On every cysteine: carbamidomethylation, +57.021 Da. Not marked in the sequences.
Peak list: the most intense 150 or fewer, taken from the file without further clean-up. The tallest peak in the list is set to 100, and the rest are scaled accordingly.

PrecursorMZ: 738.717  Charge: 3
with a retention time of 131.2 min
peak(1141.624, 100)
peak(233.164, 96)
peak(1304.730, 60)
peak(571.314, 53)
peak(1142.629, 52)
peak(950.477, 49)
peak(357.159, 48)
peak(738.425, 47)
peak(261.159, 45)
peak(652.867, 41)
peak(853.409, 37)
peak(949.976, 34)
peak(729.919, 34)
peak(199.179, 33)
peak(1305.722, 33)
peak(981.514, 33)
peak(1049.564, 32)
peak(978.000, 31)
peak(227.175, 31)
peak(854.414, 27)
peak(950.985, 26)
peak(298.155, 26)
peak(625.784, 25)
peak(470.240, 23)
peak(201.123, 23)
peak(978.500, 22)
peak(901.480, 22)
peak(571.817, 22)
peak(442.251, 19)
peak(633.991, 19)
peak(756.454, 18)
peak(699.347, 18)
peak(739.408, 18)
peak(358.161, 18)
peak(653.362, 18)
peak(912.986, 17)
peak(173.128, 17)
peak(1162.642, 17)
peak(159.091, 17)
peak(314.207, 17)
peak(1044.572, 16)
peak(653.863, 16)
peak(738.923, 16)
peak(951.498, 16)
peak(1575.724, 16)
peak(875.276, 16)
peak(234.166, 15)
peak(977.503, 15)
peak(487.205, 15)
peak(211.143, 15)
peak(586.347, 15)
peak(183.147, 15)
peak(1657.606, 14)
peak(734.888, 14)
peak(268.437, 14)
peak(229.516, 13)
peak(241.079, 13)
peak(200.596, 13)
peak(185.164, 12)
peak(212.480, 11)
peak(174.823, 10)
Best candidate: FLEEEVYPLLKPYESVMK
How sure: 90%
Modifications: none
Theoretical neutral mass: 2213.1330 Da
Cleavages seen: 5 of 17
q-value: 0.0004
From protein: Adenylosuccinate lyase (ADSL, P30566)
Protein positions: 460-477
Organism: Homo sapiens
Precursor neutral mass: 2213.129 Da
Labelled peaks: 233.164 is a2, 1304.730 is y11, 261.159 is b2, 652.867 is y11^2+, 853.409 is y7, 981.514 is y8, 978.000 is y16^2+ 13C, 854.414 is y7 13C, 978.500 is y16^2+ 13C2, 358.161 is int. EEV, 912.986 is y15^2+, 234.166 is a2 13C, 977.503 is y16^2+, 487.205 is int. EEEV

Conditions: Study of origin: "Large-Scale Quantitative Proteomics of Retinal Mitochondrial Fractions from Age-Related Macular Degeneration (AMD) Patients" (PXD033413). Organism(s): Homo sapiens. Recorded for this sample: material: retinal pigment epithelium, organelle-enriched fraction; clinical group: early AMD (Minnesota Grading System stage 2). The protein sample was treated with trypsin for digestion. Instrument used: Orbitrap Fusion Lumos.